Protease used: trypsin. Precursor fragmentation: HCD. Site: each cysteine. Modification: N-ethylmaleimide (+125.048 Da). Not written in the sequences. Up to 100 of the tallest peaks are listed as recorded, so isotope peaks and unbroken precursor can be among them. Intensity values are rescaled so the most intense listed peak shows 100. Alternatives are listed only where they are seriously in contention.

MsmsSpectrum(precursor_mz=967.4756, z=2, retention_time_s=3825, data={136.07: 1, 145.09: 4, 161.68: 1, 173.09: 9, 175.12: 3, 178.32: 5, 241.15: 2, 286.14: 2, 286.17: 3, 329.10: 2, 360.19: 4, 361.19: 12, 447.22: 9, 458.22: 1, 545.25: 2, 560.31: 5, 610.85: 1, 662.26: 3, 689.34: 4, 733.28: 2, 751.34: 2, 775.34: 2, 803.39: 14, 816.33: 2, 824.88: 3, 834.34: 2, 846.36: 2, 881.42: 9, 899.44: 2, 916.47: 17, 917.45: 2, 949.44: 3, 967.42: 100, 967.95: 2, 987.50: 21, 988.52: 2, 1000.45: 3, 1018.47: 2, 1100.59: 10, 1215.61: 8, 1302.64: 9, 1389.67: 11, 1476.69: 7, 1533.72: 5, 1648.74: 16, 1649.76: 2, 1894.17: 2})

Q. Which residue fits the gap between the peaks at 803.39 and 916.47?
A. Observed difference: 113.08. Matching residue: leucine or isoleucine (L/I). Residue mass: 113.08.

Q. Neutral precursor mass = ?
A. By the relation M = (m/z − 1.00728) × 2, M is 1932.937 Da.

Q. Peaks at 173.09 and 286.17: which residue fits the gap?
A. Observed 113.08, residue mass 113.08, matched to leucine or isoleucine (L/I).

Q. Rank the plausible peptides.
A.
- TAIDGSSSDLALNELSGGAR - very strong

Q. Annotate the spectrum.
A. 145.09 a2+, 173.09 b2+, 175.12 y1+, 286.17 b3+, 360.19 y4+, 447.22 y5+, 458.22 b5+, 545.25 b6+, 560.31 y6+, 689.34 y7+, 803.39 y8+, 816.33 b9-H2O+, 824.88 y17++, 834.34 b9+, 881.42 y18++, 899.44 y9-NH3+, 916.47 y9+, 987.50 y10+, 1000.45 b11-H2O+, 1100.59 y11+, 1215.61 y12+, 1302.64 y13+, 1389.67 y14+, 1476.69 y15+, 1533.72 y16+, 1648.74 y17+

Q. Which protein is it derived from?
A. Vacuolar protein sorting-associated protein 1 (RHTO0S_07e05116g, A0A061AYZ0, Rhodotorula toruloides), residues 362 to 381; it is shared, with other genes numbering 2.

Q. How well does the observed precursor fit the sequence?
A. The m/z calculates to 967.4767, so the error is -1.1 ppm.

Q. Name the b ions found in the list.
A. b2, b3, b5, b6 and b9.

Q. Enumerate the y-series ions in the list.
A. y1, y4, y5, y6, y7, y8, y9, y10, y11, y12, y13, y14, y15, y16, y17 and y18.